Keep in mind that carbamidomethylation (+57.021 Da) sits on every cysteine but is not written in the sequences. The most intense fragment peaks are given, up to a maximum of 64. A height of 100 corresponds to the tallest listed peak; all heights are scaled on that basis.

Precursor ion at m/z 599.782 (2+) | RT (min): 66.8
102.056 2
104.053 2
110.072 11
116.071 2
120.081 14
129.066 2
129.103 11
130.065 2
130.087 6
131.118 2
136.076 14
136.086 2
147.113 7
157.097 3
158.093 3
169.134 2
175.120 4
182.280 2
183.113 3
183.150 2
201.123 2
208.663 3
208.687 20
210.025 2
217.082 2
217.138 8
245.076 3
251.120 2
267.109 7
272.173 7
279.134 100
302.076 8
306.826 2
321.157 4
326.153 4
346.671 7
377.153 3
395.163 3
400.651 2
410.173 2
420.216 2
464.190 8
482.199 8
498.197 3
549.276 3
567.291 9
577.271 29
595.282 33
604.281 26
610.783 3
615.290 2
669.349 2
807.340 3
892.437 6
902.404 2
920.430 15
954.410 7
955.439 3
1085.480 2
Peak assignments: 102.056 -> Imm-E | 104.053 -> Imm-M | 110.072 -> Imm-H | 136.076 -> Imm-Y | 183.113 -> int(SI-H2O) | 201.123 -> int(SI) | 267.109 -> b2 | 279.134 -> y2 | 326.153 -> int(PPM) | 346.671 -> b6(2+) | 377.153 -> b3-H2O | 395.163 -> b3 | 410.173 -> y3 | 464.190 -> b4-H2O | 482.199 -> b4 | 567.291 -> a5 | 577.271 -> b5-H2O | 595.282 -> b5 | 604.281 -> y5 | 892.437 -> a8 | 920.430 -> b8
First choice: HEQSIPPMPY (prob. 0.99)
Modified residues: none
Chemical formula: C54H79N13O16S
Calculated mass: 1197.5488 Da
Bond coverage: 7 of 9
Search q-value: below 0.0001
Stretches of unproven order: H1-E2, P9-Y10

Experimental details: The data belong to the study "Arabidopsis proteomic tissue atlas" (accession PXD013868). Species of origin: Arabidopsis thaliana. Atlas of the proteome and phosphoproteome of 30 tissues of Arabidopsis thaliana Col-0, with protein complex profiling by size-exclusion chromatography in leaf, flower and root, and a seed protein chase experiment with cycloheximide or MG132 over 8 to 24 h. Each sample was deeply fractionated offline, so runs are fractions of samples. Conditions of this sample: strain: Columbia-0; genotype: wild type. Digestion protease: trypsin. Instrument used: Q Exactive HF. Fragmentation used: HCD.